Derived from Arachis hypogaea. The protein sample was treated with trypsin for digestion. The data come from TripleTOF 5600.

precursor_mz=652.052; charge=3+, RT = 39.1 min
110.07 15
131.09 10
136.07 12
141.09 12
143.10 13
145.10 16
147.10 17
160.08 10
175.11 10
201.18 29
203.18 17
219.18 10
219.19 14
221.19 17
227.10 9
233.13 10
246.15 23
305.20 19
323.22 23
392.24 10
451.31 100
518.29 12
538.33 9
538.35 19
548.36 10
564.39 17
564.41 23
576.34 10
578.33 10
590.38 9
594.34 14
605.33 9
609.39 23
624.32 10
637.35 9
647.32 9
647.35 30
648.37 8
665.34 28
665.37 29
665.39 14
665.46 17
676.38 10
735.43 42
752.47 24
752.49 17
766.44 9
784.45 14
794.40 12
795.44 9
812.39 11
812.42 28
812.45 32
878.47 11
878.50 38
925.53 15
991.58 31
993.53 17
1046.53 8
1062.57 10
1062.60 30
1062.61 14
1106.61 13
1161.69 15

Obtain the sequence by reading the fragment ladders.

For the precursor at m/z 652.052 in charge state 3+, the neutral mass is 1953.134 Da.

y-ion ladder, read starting at the C-terminus, from H2O plus a proton (19.018):
y1 451.31: +432.29 = K(+304.21)
y2 538.35: +87.04 = S
y3 609.39: +71.04 = A
The gap from the last y ion to the whole peptide (MH+) is 1344.75, which corresponds to a stretch that the mass alone does not identify

In the b series, reading runs from the N-terminus and begins at a proton (1.007):
b1 392.24: +391.23 = S with the terminal +304.21
b3 594.34: +202.10 = perhaps T + T
b4 665.37: +71.03 = A
b6 878.50: +213.13 = a mass that would fit G + R, or N + V
b7 991.58: +113.08 = L/I
b8 1062.61: +71.03 = A
b9 1161.69: +99.08 = V

b 1161.69 plus y 609.39 differs from the neutral mass plus two protons by 184.07 = a mass that would fit P + S

The steps fix [+304.2054]-S[202.10]A[213.13]LAV[184.07]ASK[+304.2054], where a mass stands for residues that they leave open. Any L could be I.

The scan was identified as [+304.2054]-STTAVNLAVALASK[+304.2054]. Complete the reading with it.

202.10 = TT (calculated 202.095)
213.13 = VN (calculated 213.111)
184.07 = AL (calculated 184.121)
Whole peptide: calculated 1953.172 Da, measured 1953.134.

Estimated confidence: very strong, 99%
Ion assignments:
y1 451.31
b6 878.50
b7 991.58
b4 665.37
y3 609.39
y3^2+ 305.20
y2 538.35
b9 1161.69
b3 594.34
b8 1062.61
b3-H2O 576.34
b1 392.24